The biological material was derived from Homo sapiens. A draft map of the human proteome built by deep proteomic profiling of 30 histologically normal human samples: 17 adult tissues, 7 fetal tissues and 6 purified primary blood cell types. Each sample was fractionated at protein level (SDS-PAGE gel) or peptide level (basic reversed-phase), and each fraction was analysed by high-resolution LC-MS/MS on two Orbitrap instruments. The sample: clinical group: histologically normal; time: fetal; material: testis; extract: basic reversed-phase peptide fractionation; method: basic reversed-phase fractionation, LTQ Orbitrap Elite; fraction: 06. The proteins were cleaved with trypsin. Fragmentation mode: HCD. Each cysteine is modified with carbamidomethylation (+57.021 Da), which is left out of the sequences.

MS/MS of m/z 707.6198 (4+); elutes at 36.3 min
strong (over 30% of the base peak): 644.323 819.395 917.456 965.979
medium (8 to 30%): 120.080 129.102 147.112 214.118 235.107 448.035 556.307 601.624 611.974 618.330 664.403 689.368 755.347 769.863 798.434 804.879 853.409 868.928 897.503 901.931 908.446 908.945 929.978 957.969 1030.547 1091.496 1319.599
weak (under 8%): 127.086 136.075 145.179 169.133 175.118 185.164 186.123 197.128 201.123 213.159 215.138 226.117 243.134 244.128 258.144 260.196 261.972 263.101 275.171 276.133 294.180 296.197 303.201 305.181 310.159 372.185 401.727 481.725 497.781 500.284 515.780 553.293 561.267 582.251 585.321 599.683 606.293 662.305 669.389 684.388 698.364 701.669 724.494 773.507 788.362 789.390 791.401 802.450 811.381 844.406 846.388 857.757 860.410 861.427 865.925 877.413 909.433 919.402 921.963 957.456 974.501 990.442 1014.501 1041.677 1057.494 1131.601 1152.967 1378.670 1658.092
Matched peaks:
y1: 147.112
y12 2+: 769.863
y13 2+: 819.395
y14 2+: 868.928
y15 2+: 917.456
y15 3+: 611.974
y16 2+: 965.979
y16 3+: 644.323
b2: 214.118
b5: 556.307
b6: 669.389
b7: 798.434
b8: 897.503
b9 2+: 497.781
y1-H2O: 129.102
y14-NH3 2+: 860.410
y15-H2O 2+: 908.446
y15-NH3 2+: 908.945
a2: 186.123
internal VP-CO: 169.133
internal VL-CO: 185.164
internal VP: 197.128
internal VL: 213.159
internal LE-CO: 215.138
internal LE: 243.134
internal DK: 244.128
internal VPP: 294.180
internal PVV: 296.197
Imm-Y: 136.075
Peptide call: NVDKVLEVPPVVYSRQEQEEEGRK
Confidence: 90%
Modifications: none | Precursor mass error: -0.4 ppm | Bonds covered: 10 of 23 | Protein: Cytosolic acyl coenzyme A thioester hydrolase (ACOT7, O00154) | Organism: Homo sapiens